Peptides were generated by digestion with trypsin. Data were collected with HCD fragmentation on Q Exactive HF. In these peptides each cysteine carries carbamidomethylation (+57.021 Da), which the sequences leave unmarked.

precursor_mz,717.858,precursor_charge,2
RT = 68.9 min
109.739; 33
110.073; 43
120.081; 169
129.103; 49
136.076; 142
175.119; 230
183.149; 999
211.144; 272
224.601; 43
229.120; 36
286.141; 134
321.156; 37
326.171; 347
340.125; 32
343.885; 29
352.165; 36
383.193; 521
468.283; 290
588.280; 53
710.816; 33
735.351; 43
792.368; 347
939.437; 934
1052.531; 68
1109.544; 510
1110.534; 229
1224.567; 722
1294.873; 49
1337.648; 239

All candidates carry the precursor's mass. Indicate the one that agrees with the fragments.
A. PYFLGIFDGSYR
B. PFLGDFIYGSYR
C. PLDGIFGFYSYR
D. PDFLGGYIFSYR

C, i.e. PLDGIFGFYSYR.

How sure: confident
Peak identities: 120.081 (imm(F)), 136.076 (imm(Y)), 175.119 (y1), 183.149 (a2), 211.144 (b2), 229.120 (internal LD), 286.141 (internal LDG), 321.156 (y2-NH3), 326.171 (b3), 352.165 (internal FGF), 383.193 (b4), 588.280 (y4), 735.351 (y5), 792.368 (y6), 939.437 (y7), 1052.531 (y8), 1109.544 (y9), 1224.567 (y10), 1337.648 (y11)